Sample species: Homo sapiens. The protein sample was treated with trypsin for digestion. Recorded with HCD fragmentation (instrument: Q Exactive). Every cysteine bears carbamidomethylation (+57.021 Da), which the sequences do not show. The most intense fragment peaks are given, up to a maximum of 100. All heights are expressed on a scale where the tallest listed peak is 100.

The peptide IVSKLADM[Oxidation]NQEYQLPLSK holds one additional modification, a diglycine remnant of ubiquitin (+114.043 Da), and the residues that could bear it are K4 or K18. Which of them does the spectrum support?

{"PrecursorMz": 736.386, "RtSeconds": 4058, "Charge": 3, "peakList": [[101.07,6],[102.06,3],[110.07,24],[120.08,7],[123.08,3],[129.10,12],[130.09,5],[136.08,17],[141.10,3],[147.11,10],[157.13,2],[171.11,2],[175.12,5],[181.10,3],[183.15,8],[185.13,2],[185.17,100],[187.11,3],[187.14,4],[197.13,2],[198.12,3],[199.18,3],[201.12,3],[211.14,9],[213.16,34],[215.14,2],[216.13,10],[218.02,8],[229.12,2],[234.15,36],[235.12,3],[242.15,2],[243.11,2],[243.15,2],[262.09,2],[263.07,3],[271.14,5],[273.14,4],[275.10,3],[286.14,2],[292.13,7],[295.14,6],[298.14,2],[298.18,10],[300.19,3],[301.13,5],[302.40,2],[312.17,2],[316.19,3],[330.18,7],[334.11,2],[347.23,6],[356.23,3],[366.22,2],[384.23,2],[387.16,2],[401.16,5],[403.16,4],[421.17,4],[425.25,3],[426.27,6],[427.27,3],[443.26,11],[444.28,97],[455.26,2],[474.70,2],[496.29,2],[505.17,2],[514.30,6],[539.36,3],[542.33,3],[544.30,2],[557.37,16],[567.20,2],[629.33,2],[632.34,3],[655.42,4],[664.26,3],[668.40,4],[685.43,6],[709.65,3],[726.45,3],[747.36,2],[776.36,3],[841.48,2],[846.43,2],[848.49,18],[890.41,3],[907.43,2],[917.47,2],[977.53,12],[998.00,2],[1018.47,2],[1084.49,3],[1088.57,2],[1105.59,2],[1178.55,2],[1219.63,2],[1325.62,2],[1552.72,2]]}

On the basis of y(2) at 234.15, y(4) at 444.28 and y(7) at 848.49, the site that fits is K4, not K18. The residue carrying it is K4: IVSK[GG]LADM[Oxidation]NQEYQLPLSK.

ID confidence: secure, 99%
Assignments:
ion	m/z
imm. Q	101.07
imm. E	102.06
y(1)-H2O	129.10
y(1)-NH3	130.09
imm. Y	136.08
y(1)	147.11
LA-CO internal	157.13
LP-CO internal	183.15
LA internal	185.13
a(2)	185.17
VS internal	187.11
LS internal	201.12
LP internal	211.14
b(2)	213.16
y(2)-H2O	216.13
y(2)	234.15
QL internal	242.15
NQ internal	243.11
M[Oxidation]N internal	262.09
DM[Oxidation] internal	263.07
YQ internal	292.13
PLS internal	298.18
b(3)	300.19
SK[GG]-H2O internal	312.17
SK[GG] internal	330.18
ADM[Oxidation] internal	334.11
y(3)	347.23
K[GG]L internal	356.23
QEY-H2O internal	403.16
QEY internal	421.17
SK[GG]L-H2O internal	425.25
y(4)-H2O	426.27
K[GG]LA internal	427.27
SK[GG]L internal	443.26
y(4)	444.28
DM[Oxidation]NQ internal	505.17
SK[GG]LA internal	514.30
y(5)-H2O	539.36
b(4)	542.33
y(9)-H2O^2	544.30
y(5)	557.37
b(5)	655.42
y(6)-NH3	668.40
y(6)	685.43
b(6)	726.45
b(7)	841.48
y(7)	848.49
y(8)	977.53
y(16)^2	998.00
y(9)-NH3	1088.57
y(9)	1105.59
y(10)	1219.63
y(13)	1552.72